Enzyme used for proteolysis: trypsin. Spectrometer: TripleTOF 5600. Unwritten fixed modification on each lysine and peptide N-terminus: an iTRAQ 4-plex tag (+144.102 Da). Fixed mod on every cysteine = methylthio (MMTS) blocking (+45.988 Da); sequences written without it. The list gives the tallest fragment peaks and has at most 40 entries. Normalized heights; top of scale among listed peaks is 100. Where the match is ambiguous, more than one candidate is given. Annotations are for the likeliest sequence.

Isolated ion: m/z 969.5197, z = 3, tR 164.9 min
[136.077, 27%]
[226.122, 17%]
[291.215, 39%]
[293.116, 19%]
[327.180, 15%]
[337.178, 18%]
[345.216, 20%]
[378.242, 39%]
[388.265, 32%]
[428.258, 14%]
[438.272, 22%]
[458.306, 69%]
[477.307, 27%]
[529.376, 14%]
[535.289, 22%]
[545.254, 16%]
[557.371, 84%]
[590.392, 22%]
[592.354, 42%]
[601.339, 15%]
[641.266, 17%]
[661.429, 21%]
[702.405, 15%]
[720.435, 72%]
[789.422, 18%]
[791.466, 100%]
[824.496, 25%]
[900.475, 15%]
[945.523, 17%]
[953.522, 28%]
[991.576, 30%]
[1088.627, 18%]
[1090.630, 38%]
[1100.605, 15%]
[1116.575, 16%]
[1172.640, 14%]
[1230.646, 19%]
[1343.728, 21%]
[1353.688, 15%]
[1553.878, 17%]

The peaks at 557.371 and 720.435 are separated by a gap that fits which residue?
The spacing of 163.064 matches tyrosine (Y), whose residue mass is 163.063.

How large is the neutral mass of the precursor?
The calculation (m/z − 1.00728) × 3 returns 2905.537 Da.

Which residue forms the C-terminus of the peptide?
Lysine (K)

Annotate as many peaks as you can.
291.215: y1, 378.242: y2, 477.307: y3, 590.392: y4, 661.429: y5, 824.496: y6, 953.522: y7, 1116.575: y8, 1230.646: y9, 1343.728: y10, 1553.878: y12, 345.216: b2, 458.306: b3, 557.371: b4, 720.435: b5, 791.466: b6, 1353.688: b12, 1172.640: b11-H2O, 529.376: a4, 136.077: immonium Y

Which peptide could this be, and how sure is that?
ISLVYAPGASSYPIINYEYAIVSK 99%

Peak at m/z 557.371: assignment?
What appears at m/z 557.371 is b4, namely the first 4 residues (ISLV), charge 1+.